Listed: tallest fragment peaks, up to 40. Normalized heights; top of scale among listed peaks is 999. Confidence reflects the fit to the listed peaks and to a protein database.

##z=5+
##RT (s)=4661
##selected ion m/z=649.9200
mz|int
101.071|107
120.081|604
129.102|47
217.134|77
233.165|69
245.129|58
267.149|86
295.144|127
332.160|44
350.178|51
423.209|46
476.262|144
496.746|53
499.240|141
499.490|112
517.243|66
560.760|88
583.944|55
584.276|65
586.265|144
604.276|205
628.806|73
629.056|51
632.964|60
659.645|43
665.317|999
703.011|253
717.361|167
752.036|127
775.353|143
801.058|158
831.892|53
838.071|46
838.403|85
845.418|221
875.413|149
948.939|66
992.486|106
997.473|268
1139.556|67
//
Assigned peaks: y4 (476.262) | y11++ (560.760) | y15++ (775.353) | y16++ (831.892) | y17++ (875.413) | y17+++ (583.944) | y18++ (948.939) | y18+++ (632.964) | y19++ (997.473) | y19+++ (665.317) | y20+++ (703.011) | y21+++ (752.036) | y22+++ (801.058) | b4 (517.243) | b5 (604.276) | b6 (717.361) | b7 (845.418) | b7++ (423.209) | b8 (992.486) | b8++ (496.746) | b9 (1139.556) | b5-H2O (586.265) | b6-H2O++ (350.178) | int PF-CO (217.134) | int PF (245.129) | int FF-CO (267.149) | int FF (295.144) | int PFS (332.160) | immonium Q (101.071) | immonium F (120.081) | y17+++ 13C (584.276)
Putative peptide: KC[Carbamidomethyl]DISLQFFLPFSLGKEDGSGDRGDGPFR (high, 90%)
PTMs: carbamidomethylation on C2; Formula: C144H217N39O45S; Monoisotopic mass: 3244.5611 Da; Precursor mass error: +0.8 ppm; Matched intensity: 88%; Backbone bonds with an ion: 13 of 28

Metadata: Species of origin: Homo sapiens. Conditions of this sample: strain: Jurkat; extract: K-GG peptide immunoprecipitation; method: SILAC triple labelling (light/medium/heavy), basic reversed-phase fractionation; fraction: basic reversed-phase fraction 1. Digestion: trypsin. How were the ions fragmented? By HCD.